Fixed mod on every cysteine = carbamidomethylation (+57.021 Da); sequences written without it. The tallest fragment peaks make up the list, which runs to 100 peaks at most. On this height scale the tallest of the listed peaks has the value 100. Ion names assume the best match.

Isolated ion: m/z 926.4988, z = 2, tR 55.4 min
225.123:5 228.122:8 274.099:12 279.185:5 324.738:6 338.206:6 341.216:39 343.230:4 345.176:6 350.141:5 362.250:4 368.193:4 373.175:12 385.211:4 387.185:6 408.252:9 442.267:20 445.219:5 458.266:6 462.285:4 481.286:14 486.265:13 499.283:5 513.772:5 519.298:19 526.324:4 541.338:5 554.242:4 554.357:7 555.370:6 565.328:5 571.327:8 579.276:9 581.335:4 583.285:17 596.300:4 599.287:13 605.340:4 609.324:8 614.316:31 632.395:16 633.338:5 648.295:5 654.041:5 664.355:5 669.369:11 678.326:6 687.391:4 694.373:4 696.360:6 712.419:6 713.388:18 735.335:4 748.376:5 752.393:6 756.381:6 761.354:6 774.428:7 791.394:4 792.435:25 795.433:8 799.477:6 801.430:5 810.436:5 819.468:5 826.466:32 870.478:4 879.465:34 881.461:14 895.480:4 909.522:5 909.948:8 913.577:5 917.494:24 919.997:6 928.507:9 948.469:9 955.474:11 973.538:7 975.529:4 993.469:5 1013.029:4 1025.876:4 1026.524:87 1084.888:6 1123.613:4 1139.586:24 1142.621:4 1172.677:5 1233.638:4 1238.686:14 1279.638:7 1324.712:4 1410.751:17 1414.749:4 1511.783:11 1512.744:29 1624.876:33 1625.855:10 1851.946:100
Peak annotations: 462.285 (y4) | 632.395 (y6 +LG) | 792.435 (y7 +C) | 879.465 (y8 +S) | 1026.524 (y9 +F) | 513.772 (y9^2) | 1238.686 (y11 +VL) | 1410.751 (y13 +GD) | 1511.783 (y14 +T) | 756.381 (y14^2) | 1624.876 (y15 +I) | 341.216 (b3 +NLI) | 442.267 (b4 +T) | 499.283 (b5 +G) | 614.316 (b6 +D) | 713.388 (b7 +V) | 826.466 (b8 +L) | 973.538 (b9 +F) | 343.230 (y3-H2O) | 774.428 (y7-H2O) | 481.286 (b5-H2O) | 596.300 (b6-H2O) | 696.360 (b7-NH3) | 917.494 (prec-H2O^2) | 373.175 (int. TGDV) | 385.211 (int. GDVL)
Suggested sequence: NLITGDVLFSCLGTTLK
Confidence: confident
Calculated monoisotopic mass: 1850.9812 Da
Intensity explained: 44%
Backbone bonds with an ion: 11 of 16
Protein's organism: Flavobacterium johnsoniae

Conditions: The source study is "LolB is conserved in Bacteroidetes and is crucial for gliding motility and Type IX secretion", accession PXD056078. The sample analysed here came from Flavobacterium johnsoniae. The digestion used trypsin. The mass spectrometer was timsTOF Pro.